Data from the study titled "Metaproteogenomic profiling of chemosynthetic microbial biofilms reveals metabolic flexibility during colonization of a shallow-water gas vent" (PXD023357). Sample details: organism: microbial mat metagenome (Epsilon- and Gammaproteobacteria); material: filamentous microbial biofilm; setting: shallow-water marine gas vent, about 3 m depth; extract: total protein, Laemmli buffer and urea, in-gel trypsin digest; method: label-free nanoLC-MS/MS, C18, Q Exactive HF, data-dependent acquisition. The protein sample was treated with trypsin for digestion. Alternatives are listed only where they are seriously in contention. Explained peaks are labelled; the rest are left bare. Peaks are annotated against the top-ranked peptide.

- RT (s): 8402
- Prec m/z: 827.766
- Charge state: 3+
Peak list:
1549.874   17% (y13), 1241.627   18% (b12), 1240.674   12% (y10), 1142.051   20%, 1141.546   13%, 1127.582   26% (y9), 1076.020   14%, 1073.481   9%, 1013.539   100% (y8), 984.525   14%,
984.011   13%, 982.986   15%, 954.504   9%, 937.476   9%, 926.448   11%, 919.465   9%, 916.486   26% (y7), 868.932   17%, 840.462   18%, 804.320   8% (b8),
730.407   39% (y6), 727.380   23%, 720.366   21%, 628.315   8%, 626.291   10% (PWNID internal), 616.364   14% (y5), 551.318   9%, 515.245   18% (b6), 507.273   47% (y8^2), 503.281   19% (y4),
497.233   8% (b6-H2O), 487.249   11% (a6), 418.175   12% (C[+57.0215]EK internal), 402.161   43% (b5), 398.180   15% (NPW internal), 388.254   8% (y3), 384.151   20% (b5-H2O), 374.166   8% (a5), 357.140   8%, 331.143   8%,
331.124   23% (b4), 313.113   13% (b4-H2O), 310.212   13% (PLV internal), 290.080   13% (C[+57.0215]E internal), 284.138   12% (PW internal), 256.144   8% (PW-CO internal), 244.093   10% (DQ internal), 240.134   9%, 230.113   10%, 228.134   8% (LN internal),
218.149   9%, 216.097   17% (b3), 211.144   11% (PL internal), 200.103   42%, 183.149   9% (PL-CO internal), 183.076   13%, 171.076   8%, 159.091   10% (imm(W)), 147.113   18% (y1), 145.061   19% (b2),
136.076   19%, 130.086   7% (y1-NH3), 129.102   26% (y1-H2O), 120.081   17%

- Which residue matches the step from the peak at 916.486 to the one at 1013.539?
  The step is 97.053; proline (P) has residue mass 97.053 and matches it.

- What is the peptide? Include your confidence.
  1. SGADAIC[+57.0215]EKPLVLNPWNIDQLK (confidence 0.99)

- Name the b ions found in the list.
  b2, b3, b4, b5, b6, b8 and b12.

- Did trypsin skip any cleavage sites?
  No missed cleavages.

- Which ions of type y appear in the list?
  y1, y3, y4, y5, y6, y7, y8, y9, y10 and y13.